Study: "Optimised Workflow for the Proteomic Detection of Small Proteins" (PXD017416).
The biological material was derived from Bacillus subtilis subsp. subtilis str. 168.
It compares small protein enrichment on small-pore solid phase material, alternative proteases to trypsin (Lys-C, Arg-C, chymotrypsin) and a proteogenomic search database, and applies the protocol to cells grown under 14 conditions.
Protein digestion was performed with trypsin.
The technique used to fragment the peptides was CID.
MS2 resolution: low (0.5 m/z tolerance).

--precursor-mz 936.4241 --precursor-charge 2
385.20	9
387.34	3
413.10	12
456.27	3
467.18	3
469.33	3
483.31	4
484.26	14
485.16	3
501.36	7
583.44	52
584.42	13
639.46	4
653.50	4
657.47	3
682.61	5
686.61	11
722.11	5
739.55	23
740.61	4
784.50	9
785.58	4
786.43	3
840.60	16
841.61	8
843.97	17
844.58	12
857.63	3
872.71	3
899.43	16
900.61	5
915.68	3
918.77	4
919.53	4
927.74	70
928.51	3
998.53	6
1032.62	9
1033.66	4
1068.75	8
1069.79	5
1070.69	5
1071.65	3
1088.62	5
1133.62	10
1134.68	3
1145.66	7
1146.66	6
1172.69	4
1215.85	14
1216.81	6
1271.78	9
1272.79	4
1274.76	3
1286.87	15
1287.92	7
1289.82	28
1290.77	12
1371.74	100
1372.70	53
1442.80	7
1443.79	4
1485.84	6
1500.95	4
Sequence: QGPFAPEFVDMWYER [99%]
Precursor mass error: -0.6 ppm
Share of listed intensity explained: 54%
Cleavages seen: 11 of 14
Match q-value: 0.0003
Protein match: Nucleoside triphosphate/diphosphate phosphatase (ygaC, Q796Z1)
Residues: 156-170
Precursor neutral mass: 1870.834 Da
Residues the ladder does not order: P3-F4, Y13-R15
Assigned peaks: 467.18 y(3) +YER, 653.50 y(4) +W, 784.50 y(5) +M, 899.43 y(6) +D, 998.53 y(7) +V, 1145.66 y(8) +F, 1274.76 y(9) +E, 1371.74 y(10) +P, 686.61 y(10)(2+), 1442.80 y(11) +A, 722.11 y(11)(2+), 843.97 y(13)(2+) +PF, 872.71 y(14)(2+) +G, 501.36 b(5), 1088.62 b(10), 413.10 b(4)-NH3, 483.31 b(5)-H2O, 484.26 b(5)-NH3, 857.63 b(8)-NH3, 927.74 prec-H2O(2+), 485.16 b(5)-NH3 iso1, 785.58 y(5) iso1, 900.61 y(6) iso1, 1146.66 y(8) iso1, 1372.70 y(10) iso1, 1443.79 y(11) iso1